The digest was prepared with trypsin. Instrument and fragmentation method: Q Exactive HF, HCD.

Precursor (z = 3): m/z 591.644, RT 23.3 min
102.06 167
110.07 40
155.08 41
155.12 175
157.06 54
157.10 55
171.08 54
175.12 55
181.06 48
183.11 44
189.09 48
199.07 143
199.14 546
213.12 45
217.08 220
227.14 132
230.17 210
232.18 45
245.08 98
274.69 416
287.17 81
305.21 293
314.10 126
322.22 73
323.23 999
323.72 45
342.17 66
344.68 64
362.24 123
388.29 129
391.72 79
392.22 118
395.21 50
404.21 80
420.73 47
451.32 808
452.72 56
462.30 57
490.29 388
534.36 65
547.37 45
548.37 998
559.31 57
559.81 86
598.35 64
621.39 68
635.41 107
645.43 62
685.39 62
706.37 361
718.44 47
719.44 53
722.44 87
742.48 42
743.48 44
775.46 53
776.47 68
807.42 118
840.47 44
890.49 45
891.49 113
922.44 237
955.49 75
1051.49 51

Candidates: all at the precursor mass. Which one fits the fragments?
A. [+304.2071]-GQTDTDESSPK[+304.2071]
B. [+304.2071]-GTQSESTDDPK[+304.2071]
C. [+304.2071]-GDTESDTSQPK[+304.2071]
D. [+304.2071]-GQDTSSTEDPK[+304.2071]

Candidate A, [+304.2071]-GQTDTDESSPK[+304.2071]. b and y ions matched to peaks: 11 for A, 5 for B, 4 for C and 6 for D.

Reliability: 99%
Ions assigned:
mz,ion
102.06,E immonium
189.09,int. TD-CO
199.07,int. TD-H2O
217.08,int. TD
245.08,int. DE
274.69,y2²⁺
305.21,whole tag
362.24,b1
451.32,y1
462.30,a2
490.29,b2
548.37,y2
635.41,y3
706.37,b4
722.44,y4
807.42,b5
922.44,b6
1051.49,b7